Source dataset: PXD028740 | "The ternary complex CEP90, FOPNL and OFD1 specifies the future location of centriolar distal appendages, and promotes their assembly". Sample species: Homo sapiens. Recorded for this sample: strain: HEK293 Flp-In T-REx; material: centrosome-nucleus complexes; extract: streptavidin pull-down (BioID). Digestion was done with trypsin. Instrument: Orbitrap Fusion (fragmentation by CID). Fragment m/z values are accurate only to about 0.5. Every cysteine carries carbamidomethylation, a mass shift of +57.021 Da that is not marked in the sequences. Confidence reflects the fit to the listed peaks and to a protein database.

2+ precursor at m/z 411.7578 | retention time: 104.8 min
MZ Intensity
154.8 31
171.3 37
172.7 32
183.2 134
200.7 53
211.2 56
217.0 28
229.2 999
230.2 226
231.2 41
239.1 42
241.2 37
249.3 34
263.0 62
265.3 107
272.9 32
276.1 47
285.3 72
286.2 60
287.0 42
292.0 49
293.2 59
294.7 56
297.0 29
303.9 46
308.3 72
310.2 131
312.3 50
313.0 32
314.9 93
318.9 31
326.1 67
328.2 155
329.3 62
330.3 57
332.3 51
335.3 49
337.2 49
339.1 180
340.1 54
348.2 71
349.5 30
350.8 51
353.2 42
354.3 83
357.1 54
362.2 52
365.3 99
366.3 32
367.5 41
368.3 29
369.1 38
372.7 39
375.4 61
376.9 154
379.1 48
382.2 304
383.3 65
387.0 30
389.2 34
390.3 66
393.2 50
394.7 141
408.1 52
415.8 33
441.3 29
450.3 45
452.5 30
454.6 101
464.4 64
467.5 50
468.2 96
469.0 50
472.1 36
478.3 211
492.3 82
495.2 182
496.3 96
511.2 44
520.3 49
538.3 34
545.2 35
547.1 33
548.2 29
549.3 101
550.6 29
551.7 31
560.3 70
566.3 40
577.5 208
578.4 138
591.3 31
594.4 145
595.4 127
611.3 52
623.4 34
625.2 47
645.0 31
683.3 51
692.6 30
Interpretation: LGNPIVPL, good, 95%
Modifications: none; Molecular formula: C39H67N9O10; Theoretical neutral mass: 821.5011 Da; Intensity explained: 29%; Cleavages seen: 4 of 7; Taxon: Homo sapiens; Measured neutral mass: 821.501 Da; Cleavage: one end was not made by the enzyme
Assignments: 229.2 is y(2), 328.2 is y(3), 441.3 is y(4), 538.3 is y(5), 382.2 is b(4), 495.2 is b(5), 594.4 is b(6), 310.2 is y(3)-H2O, 478.3 is b(5)-NH3, 383.3 is b(4)+i